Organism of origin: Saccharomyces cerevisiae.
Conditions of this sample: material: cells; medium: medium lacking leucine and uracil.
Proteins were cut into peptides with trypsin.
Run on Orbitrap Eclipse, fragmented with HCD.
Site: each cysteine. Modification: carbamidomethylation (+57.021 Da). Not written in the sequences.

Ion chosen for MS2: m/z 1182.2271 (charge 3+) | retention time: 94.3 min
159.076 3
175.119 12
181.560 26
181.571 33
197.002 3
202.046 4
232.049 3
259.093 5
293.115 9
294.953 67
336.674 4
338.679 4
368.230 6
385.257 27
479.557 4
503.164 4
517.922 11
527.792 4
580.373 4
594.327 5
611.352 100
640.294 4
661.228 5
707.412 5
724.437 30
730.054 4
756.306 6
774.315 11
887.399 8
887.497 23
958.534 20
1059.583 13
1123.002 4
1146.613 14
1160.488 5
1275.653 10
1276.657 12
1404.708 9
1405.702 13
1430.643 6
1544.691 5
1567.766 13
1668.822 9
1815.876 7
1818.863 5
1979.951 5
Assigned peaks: {"y1": 175.119, "y3": 385.257, "y5": 611.352, "y6": 724.437, "y7": 887.497, "y8": 958.534, "y9": 1059.583, "y10": 1146.613, "y11": 1275.653, "y12": 1404.708, "y13": 1567.766, "y14": 1668.822, "y15": 1815.876, "b7": 774.315, "b8": 887.399, "b11": 1160.488, "b14": 1430.643, "y3-NH3": 368.230, "y5-NH3": 594.327, "y6-NH3": 707.412, "b7-H2O": 756.306, "internal-SA": 159.076, "internal-EE": 259.093, "internal-YE": 293.115, "internal-DEEE": 503.164, "y11 iso1": 1276.657, "y12 iso1": 1405.702}
Candidate: LSADEEELGTDAAQIGEFTYEESTAYIPEPIR [very high, 99%]
Modified residues: none
Formula: C155H234N36O59
Monoisotopic mass: 3543.6417 Da
Precursor mass error: +5.0 ppm
Intensity explained: 66%
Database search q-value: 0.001
Protein: Ammonium transporter MEP2 (MEP2, P41948)
Position in protein: 425-456
Taxon: Saccharomyces cerevisiae
Precursor neutral mass: 3543.659 Da